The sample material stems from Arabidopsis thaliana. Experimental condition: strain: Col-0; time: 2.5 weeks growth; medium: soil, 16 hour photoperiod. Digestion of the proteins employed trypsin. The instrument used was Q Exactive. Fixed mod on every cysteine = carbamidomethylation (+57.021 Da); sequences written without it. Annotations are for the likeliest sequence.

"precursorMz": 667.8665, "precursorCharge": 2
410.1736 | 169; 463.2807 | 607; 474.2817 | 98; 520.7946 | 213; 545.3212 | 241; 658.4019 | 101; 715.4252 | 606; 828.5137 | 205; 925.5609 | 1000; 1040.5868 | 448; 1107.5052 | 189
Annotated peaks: 474.28 (y4), 545.32 (y5 +A), 658.40 (y6 +L), 715.43 (y7 +G), 828.51 (y8 +L), 925.56 (y9 +P), 463.28 (y9^2+), 1040.59 (y10 +D), 520.79 (y10^2+), 410.17 (b3 +FFD)
Candidate: FFDPLGLAGKNR
Conf.: 99%
Lower-ranked matches: nothing close
Mods: none; Precursor error: +3.1 ppm; Explained intensity: 95%; Backbone bonds with an ion: 7 of 11; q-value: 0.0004